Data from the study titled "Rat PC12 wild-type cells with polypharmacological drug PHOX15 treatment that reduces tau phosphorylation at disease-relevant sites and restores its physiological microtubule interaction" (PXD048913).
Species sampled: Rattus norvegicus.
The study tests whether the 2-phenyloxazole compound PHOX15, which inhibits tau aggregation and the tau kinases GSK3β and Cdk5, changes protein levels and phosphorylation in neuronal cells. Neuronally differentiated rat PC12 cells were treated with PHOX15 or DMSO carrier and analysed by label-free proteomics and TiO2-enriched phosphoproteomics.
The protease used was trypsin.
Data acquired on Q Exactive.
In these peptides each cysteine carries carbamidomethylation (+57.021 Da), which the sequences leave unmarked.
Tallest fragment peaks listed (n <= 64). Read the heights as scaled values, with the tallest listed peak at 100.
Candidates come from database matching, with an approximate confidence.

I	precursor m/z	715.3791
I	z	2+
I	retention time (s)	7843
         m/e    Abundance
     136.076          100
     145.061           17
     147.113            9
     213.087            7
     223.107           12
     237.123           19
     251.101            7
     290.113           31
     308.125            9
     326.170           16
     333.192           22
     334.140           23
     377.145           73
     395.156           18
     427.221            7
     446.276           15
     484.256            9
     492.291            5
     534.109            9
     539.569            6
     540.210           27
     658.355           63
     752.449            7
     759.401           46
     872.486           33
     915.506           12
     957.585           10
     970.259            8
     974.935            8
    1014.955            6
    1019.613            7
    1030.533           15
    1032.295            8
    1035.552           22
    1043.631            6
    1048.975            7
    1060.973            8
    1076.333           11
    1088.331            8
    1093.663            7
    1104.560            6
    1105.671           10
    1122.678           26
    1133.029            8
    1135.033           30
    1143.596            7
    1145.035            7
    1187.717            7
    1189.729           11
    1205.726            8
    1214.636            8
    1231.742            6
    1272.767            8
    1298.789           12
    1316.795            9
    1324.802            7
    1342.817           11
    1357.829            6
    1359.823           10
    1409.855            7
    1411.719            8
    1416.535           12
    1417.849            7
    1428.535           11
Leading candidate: QSALDYFLFAVR 90%
Chemical formula: C68H100N16O18
Intensity explained: 14%
Protein match: Opioid growth factor receptor (Ogfr, Q9QXY4)
Residues: 241-252
Observed mass: 1428.744 Da
Order not shown by the fragments: Q1-L4, F7-L8, F9-R12
Marked peaks:
* 136.076 = Y immonium
* 492.291 = y4
* 752.449 = y6
* 915.506 = y7
* 1030.533 = y8